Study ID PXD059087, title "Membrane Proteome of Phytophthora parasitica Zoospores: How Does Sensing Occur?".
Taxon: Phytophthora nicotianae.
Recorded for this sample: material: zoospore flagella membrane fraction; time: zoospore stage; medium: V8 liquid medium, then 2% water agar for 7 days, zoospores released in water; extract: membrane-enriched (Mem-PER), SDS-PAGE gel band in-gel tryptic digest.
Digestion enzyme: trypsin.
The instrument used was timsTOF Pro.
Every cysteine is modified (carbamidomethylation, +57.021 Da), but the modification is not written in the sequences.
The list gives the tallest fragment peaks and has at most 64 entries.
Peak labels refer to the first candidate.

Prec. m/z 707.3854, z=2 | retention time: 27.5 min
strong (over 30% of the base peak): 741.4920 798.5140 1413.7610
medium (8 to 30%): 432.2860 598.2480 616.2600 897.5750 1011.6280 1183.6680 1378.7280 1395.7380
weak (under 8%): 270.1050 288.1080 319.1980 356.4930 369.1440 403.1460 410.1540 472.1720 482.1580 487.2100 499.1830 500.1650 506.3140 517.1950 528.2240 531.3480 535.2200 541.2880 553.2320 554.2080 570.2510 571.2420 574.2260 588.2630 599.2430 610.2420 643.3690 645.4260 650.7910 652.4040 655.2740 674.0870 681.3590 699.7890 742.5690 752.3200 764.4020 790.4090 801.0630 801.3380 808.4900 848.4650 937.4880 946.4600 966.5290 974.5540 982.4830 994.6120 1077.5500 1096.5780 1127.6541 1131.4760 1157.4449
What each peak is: 319.1980 (y_3+ +TAK), 432.2860 (y_4+ +L), 531.3480 (y_5+ +V), 741.4920 (y_7+ +PL), 798.5140 (y_8+ +G), 897.5750 (y_9+ +V), 1011.6280 (y_10+ +N), 506.3140 (y_10++), 1183.6680 (y_12+ +GD), 403.1460 (b_4+), 517.1950 (b_5+ +N), 616.2600 (b_6+ +V), 982.4830 (b_10+), 994.6120 (y_10-NH3+), 270.1050 (b_3-H2O+), 499.1830 (b_5-H2O+), 500.1650 (b_5-NH3+), 598.2480 (b_6-H2O+), 655.2740 (b_7-H2O+), 752.3200 (b_8-H2O+), 1077.5500 (b_11-H2O+), 588.2630 (a_6+), 1413.7610 (precursor+)
Interpretation: ETGDNVGPLVLTAK
Assignment confidence: firm, 99%
PTMs: none
Calculated mass: 1412.7511 Da
Error: +3.6 ppm
Intensity explained: 72%
Order not fixed by the main ion series: E1-T2, G3-D4, P8-L9, T12-K14